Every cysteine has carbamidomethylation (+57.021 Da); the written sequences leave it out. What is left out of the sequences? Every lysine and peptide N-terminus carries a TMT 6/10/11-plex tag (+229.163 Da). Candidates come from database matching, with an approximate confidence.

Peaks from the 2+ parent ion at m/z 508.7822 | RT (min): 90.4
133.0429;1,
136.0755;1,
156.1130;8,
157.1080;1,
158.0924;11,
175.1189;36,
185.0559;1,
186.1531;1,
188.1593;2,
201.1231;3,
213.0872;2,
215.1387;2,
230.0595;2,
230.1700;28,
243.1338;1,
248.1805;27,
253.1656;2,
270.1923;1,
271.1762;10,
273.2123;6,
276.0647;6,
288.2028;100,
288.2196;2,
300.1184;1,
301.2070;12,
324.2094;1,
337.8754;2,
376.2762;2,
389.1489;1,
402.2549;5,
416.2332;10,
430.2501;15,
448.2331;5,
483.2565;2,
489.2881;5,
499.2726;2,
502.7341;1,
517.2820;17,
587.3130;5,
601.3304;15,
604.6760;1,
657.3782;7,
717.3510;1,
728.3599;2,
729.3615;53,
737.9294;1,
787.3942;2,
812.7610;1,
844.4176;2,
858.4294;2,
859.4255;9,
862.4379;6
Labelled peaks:
- 157.1080: y1-H2O
- 158.0924: y1-NH3
- 175.1189: y1
- 213.0872: internal PD
- 230.1700: tag ion
- 270.1923: y2-H2O
- 271.1762: y2-NH3
- 273.2123: a1
- 288.2028: y2
- 300.1184: internal SPD
- 301.2070: b1
- 402.2549: a2
- 430.2501: b2
- 483.2565: y4-NH3
- 489.2881: a3
- 499.2726: b3-H2O
- 517.2820: b3
- 587.3130: y5
- 729.3615: b5
Best candidate: AESPDLR (fairly high, 95%)
PTMs: only the fixed ones
Formula: C40[13C]4H74N11[15N]O15
Precursor error: -0.3 ppm
Intensity explained: 70%
Backbone bonds with an ion: 5 of 6
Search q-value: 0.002
Organism: Homo sapiens
Precursor neutral mass: 1015.550 Da
Order not fixed by the main ion series: P4-D5

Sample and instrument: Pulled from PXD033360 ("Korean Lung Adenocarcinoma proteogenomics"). Species sampled: Homo sapiens. The proteins were cleaved with trypsin. Instrument = Q Exactive; fragmentation = HCD.